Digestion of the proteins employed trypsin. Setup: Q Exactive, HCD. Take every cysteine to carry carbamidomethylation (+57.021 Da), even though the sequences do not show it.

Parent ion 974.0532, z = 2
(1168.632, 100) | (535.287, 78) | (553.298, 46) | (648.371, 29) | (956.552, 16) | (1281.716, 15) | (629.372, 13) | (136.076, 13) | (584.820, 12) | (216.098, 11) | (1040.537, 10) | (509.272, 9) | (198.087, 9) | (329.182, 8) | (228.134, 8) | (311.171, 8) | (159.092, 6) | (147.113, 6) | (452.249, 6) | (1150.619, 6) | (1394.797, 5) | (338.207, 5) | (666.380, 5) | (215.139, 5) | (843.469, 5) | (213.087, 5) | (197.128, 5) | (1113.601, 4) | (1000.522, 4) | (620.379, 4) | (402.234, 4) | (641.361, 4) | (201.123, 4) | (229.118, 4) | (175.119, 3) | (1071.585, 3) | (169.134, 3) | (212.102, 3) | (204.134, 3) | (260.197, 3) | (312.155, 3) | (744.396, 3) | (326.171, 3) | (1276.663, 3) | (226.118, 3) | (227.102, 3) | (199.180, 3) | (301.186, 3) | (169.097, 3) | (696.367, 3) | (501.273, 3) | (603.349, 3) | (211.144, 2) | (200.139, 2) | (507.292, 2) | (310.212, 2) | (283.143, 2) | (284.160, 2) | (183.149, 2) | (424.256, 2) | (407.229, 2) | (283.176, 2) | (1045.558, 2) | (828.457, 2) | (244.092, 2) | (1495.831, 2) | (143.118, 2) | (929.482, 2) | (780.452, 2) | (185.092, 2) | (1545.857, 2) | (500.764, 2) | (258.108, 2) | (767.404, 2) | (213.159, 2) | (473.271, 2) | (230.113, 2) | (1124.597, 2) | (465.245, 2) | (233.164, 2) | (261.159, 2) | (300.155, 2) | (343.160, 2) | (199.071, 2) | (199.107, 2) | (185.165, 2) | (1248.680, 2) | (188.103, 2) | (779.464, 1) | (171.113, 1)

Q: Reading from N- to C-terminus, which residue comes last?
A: Lysine [K].

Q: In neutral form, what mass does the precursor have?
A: The expression (m/z − 1.00728) × 2 evaluates to 1946.092 Da.

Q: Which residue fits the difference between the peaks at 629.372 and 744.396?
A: The gap comes to 115.024. The residue that fits is aspartate (D), residue mass 115.027.

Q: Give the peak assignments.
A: 147.11 -> y1 +K, 204.13 -> y2 +G, 402.23 -> y4 +PT, 473.27 -> y5 +A, 629.37 -> y6 +R, 744.40 -> y7 +D, 843.47 -> y8 +V, 956.55 -> y9 +I, 1071.59 -> y10 +D, 1168.63 -> y11 +P, 584.82 -> y11++, 1281.72 -> y12 +I, 641.36 -> y12++, 1394.80 -> y13 +L, 338.21 -> b3 +(pyro)-QLI, 452.25 -> b4 +N, 553.30 -> b5 +T, 666.38 -> b6 +L, 779.46 -> b7 +I, 1545.86 -> b14, 1150.62 -> y11-H2O, 535.29 -> b5-H2O, 648.37 -> b6-H2O, 197.13 -> a2, 310.21 -> a3, 424.26 -> a4, 169.10 -> internal AP, 171.11 -> internal PT-CO, 183.15 -> internal IP-CO, 185.09 -> internal PD-CO, 185.17 -> internal IV-CO, 188.10 -> internal NT-CO, 198.09 -> internal NT-H2O, 199.11 -> internal PT, 200.14 -> internal IN-CO, 201.12 -> internal DI-CO, 211.14 -> internal IP, 213.09 -> internal PD, 213.16 -> internal IV, 215.14 -> internal TL, 216.10 -> internal NT, 228.13 -> internal IN, 229.12 -> internal DI, 311.17 -> internal INT-H2O, 326.17 -> internal IPD, 329.18 -> internal INT, 696.37 -> internal PDIVDR

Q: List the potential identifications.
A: (pyro)-QLINTLIPDIVDRAPTGK
Certainty: confident, 98%
Lower-ranked matches: none

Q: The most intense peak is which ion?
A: Assignment for m/z 1168.632: y11, i.e. the last 11 residues (PDIVDRAPTGK), charge 1+.

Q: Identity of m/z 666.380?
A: Assignment for m/z 666.380: b6, i.e. the first 6 residues (QLINTL), charge 1+.

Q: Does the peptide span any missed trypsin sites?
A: Yes, 1; the enzyme did not cut after R13.